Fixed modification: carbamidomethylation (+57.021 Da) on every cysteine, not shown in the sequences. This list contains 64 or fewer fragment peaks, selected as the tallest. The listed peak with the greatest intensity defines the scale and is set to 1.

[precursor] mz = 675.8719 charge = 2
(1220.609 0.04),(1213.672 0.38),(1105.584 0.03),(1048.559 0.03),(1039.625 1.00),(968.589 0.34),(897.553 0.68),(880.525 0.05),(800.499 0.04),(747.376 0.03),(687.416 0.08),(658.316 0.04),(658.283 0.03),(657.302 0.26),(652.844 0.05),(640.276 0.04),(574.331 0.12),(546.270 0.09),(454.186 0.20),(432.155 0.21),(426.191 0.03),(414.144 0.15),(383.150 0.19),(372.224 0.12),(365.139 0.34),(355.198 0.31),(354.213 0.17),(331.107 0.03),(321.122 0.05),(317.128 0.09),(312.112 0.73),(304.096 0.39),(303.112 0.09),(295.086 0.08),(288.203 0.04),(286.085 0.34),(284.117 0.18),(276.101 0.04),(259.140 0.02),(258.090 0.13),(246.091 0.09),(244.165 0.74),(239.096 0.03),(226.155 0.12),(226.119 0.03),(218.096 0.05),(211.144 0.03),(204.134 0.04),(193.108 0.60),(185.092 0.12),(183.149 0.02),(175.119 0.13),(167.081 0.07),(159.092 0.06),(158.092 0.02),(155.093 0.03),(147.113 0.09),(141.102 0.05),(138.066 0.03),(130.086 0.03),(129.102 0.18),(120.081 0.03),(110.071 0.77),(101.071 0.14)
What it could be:
1) (carb)-HMAAPLIGQLTR: very high, 99%
Molecular formula: C58H99N19O16S | Calculated monoisotopic mass: 1349.7238 Da | Bond coverage: 7 of 11 | From protein: Laminin subunit alpha-2 (LAMA2, P24043) | Order taken from the database: H1-M2, G8-T11
Peak identities:
175.119  y1 +R
574.331  y5
687.416  y6 +I
800.499  y7 +L
897.553  y8 +P
968.589  y9 +A
1039.625  y10 +A
312.112  b2 +(carb)-HM
383.150  b3 +A
454.186  b4 +A
158.092  y1-17
259.140  y2-17
372.224  y3-17
880.525  y8-17
365.139  b3-18
284.117  a2
426.191  a4
183.149  PL-28 internal
211.144  PL internal
101.071  imm(Q)
110.071  imm(H)

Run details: Taxon: Homo sapiens. The proteins had been digested by trypsin. Spectra were acquired by HCD fragmentation.